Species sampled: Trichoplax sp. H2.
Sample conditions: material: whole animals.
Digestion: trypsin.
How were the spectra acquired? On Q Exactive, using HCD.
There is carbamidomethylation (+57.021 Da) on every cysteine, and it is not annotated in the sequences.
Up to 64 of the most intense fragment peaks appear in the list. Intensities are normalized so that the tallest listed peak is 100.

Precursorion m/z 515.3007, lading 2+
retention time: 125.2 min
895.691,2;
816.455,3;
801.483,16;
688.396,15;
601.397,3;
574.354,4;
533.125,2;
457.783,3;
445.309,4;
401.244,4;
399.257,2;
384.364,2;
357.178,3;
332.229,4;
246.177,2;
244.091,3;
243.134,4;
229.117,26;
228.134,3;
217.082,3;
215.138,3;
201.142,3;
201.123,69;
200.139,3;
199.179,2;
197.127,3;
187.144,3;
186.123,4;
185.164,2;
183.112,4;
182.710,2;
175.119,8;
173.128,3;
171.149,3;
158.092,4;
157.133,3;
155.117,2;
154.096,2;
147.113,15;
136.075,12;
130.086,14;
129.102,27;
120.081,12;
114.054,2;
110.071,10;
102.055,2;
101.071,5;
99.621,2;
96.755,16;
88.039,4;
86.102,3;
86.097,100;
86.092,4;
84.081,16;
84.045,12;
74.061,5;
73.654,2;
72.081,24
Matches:
#1 DLLNEIGKK	99%
PTMs: none
Chemical formula: C45H80N12O15
Mass error: +0.2 ppm
Share of listed intensity explained: 69%
Bonds covered: 7 of 8
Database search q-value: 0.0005
Protein match: U2A'/phosphoprotein 32 family A C-terminal domain-containing protein (TRIADDRAFT_28604, B3S3U5)
Observed mass: 1028.587 Da
Order not fixed by the main ion series: G7-K8
Ion assignments:
mz,ion
86.097,imm L/I
201.123,a2
129.102,y1-H2O
229.117,b2
801.483,y7
84.081,imm K-NH3
688.396,y6
147.113,y1
130.086,y1-NH3
84.045,imm E-H2O
445.309,y4
401.244,y7++
88.039,a1
332.229,y3
574.354,y5
186.123,internal-GK
243.134,internal-EI
457.783,y8++
228.134,internal-LN
357.178,internal-LNE
200.139,internal-LN-CO
215.138,internal-EI-CO
244.091,internal-NE
102.055,imm E